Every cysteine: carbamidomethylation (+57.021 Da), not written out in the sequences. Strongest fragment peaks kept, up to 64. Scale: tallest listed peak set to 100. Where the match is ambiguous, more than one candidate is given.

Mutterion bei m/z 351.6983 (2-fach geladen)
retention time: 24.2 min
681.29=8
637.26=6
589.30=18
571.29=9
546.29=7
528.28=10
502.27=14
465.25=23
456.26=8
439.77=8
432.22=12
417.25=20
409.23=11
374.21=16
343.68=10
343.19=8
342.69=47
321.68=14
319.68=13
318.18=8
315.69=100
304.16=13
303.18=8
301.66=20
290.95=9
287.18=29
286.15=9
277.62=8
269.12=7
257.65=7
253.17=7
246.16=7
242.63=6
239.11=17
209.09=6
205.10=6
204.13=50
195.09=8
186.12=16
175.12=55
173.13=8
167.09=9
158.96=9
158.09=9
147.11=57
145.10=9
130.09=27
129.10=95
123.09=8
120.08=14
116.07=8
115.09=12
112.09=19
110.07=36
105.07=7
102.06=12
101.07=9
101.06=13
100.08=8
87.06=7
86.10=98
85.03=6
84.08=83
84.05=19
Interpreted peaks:
mz,ion
175.12,y_1
246.16,y_2
303.18,y_3
374.21,y_4
502.27,y_5
589.30,y_6
528.28,b_6
158.09,y_1-NH3
286.15,y_3-NH3
571.29,y_6-H2O
173.13,a_2
342.69,prec-H2O(2+)
343.19,prec-NH3(2+)
84.05,Q-NH3 immonium
86.10,L/I immonium
101.07,Q immonium
112.09,R-NH3 immonium
ID: LSQAGAR - confident
PTMs: none
Chemical formula: C28H51N11O10
Mass error: +0.0 ppm
Intensity explained: 29%
Bonds covered: 6 of 6
Order taken from the database: none

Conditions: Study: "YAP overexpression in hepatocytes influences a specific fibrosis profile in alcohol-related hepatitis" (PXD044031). Species of origin: Homo sapiens. The sample: material: liver tissue; extract: insoluble fraction (RIPA pellet re-extraction). Protease for the digest: trypsin. Instrument = Q Exactive Plus; fragmentation = HCD.